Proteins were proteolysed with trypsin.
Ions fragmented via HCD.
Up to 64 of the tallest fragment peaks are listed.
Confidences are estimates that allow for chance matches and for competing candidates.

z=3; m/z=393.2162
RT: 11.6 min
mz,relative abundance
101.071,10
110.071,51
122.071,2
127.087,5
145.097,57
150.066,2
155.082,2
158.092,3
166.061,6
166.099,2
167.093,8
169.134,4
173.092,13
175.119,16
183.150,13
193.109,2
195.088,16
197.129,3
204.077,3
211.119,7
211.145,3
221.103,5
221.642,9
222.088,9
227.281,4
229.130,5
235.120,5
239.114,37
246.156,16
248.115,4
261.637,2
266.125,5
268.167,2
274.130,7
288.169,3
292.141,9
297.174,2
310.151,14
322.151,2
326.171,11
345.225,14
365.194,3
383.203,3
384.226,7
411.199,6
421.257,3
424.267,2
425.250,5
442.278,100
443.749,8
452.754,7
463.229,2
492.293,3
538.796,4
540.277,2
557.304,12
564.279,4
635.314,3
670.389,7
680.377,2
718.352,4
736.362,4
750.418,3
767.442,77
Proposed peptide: TATHPIDPVAR
Reliability: 99%
Other contenders: none
Molecular formula: C51H84N16O16; Calculated monoisotopic mass: 1176.6251 Da; Neutral mass: 1176.627 Da; Residues the ladder does not order: none
Matched peaks:
175.119 y1
246.156 y2
345.225 y3
442.278 y4
221.642 y4++
557.304 y5
670.389 y6
767.442 y7
384.226 y7++
452.754 y8++
538.796 y10++
173.092 b2
411.199 b4
736.362 b7
158.092 y1-NH3
229.130 y2-NH3
424.267 y4-H2O
425.250 y4-NH3
540.277 y5-NH3
750.418 y7-NH3
443.749 y8-H2O++
155.082 b2-H2O
718.352 b7-H2O
145.097 a2
383.203 a4
169.134 int(PV-CO)
183.150 int(PI-CO)
197.129 int(PV)
211.119 int(TH-CO)
211.145 int(PI)
221.103 int(TH-H2O)
235.120 int(HP)
239.114 int(TH)
268.167 int(PVA)
292.141 int(ATH-H2O)
310.151 int(ATH)
326.171 int(PID)
463.229 int(HPID)
110.071 immonium H